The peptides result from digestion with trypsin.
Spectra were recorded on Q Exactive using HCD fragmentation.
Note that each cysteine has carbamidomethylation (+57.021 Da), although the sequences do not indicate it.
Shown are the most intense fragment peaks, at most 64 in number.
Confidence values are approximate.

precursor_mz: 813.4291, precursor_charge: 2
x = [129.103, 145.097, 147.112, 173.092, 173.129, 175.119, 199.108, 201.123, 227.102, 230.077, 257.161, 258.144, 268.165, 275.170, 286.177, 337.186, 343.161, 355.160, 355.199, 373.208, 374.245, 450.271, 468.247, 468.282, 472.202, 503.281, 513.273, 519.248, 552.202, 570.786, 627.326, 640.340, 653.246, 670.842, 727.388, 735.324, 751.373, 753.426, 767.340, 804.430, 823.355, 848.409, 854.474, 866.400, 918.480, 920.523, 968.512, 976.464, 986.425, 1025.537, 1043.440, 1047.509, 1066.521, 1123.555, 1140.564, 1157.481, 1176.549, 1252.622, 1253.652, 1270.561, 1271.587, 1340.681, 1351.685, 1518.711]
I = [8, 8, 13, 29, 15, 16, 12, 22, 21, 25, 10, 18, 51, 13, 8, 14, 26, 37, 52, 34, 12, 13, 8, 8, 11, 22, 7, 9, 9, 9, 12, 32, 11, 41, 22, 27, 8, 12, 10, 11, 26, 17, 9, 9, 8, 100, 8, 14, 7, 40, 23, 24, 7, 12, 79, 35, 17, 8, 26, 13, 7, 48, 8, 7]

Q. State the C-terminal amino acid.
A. That is lysine (K).

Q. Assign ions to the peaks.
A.
- y1, 147.112
- y2, 275.170
- y3, 374.245
- y4, 503.281
- y5, 640.340
- y6, 753.426
- y7, 854.474
- y8, 968.512
- y9, 1025.537
- y9++, 513.273
- y10, 1140.564
- y10++, 570.786
- y11, 1253.652
- y11++, 627.326
- y12, 1340.681
- y12++, 670.842
- y13++, 727.388
- b2, 173.092
- b3, 286.177
- b4, 373.208
- b12, 1252.622
- b13, 1351.685
- y1-H2O, 129.103
- y2-H2O, 257.161
- y2-NH3, 258.144
- b3-H2O, 268.165
- b4-H2O, 355.199
- b5-H2O, 468.282
- a2, 145.097
- parent-H2O++, 804.430
- IS-CO internal, 173.129
- IS internal, 201.123

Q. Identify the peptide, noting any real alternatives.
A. ATISIDGNTLHEVQK
Confidence: confident

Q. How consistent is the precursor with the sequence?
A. From the calculated m/z, 813.4283, an error of +1.0 ppm follows.

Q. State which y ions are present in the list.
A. y1, y2, y3, y4, y5, y6, y7, y8, y9, y10, y11, y12 and y13.

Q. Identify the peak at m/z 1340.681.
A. m/z 1340.681: y12, the last 12 residues (SIDGNTLHEVQK), charge 1+.